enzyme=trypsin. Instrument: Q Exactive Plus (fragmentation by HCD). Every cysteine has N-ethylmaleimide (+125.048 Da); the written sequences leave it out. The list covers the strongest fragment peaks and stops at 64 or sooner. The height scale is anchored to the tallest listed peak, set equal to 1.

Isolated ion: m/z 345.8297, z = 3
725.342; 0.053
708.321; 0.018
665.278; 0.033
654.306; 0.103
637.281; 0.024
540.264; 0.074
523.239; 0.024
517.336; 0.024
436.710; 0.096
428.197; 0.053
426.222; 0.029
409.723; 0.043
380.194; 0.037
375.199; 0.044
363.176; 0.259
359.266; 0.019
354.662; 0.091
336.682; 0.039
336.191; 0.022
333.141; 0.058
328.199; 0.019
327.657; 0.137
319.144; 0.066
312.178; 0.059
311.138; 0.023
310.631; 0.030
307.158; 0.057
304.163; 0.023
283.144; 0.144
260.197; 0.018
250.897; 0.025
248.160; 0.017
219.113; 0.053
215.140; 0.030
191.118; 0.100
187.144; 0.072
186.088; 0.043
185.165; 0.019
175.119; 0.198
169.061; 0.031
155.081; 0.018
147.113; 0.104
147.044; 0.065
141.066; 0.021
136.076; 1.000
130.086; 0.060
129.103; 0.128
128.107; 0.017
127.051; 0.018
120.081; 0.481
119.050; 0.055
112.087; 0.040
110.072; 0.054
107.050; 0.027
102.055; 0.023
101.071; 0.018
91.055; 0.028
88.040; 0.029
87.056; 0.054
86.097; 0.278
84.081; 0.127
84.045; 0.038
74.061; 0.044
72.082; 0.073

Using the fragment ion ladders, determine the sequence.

The uncharged mass of the precursor at m/z 345.8297 (3+) is 1034.467 Da.

y series, read from the C-terminus, starting from water plus a proton (19.018):
y1 175.119: +156.101 = R
y2 312.178: +137.059 = H
y3 426.222: +114.044 = N
y4 540.264: +114.042 = N
y5 654.306: +114.042 = N
y6 725.342: +71.036 = A
From: last y ion; to: whole peptide (MH+); difference: 310.13 = possibly F + Y (order not shown)

Together the steps give (310.13 Da)ANNNHR, with each open stretch written as its mass.

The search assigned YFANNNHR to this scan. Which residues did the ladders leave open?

- YF: calculated 310.132, observed 310.13
Calculated mass 1034.468 Da; observed 1034.467 Da.

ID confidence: very high
Assigned peaks: 87.056 -> Imm-N | 110.072 -> Imm-H | 112.087 -> Imm-R-NH3 | 120.081 -> Imm-F | 136.076 -> Imm-Y | 175.119 -> y1 | 186.088 -> internal-AN | 191.118 -> internal-FA-CO | 219.113 -> internal-FA | 283.144 -> a2 | 311.138 -> b2 | 312.178 -> y2 | 319.144 -> y5-NH3²⁺ | 327.657 -> y5²⁺ | 354.662 -> y6-NH3²⁺ | 363.176 -> y6²⁺ | 426.222 -> y3 | 428.197 -> y7-NH3²⁺ | 436.710 -> y7²⁺ | 523.239 -> y4-NH3 | 540.264 -> y4 | 637.281 -> y5-NH3 | 654.306 -> y5 | 708.321 -> y6-NH3 | 725.342 -> y6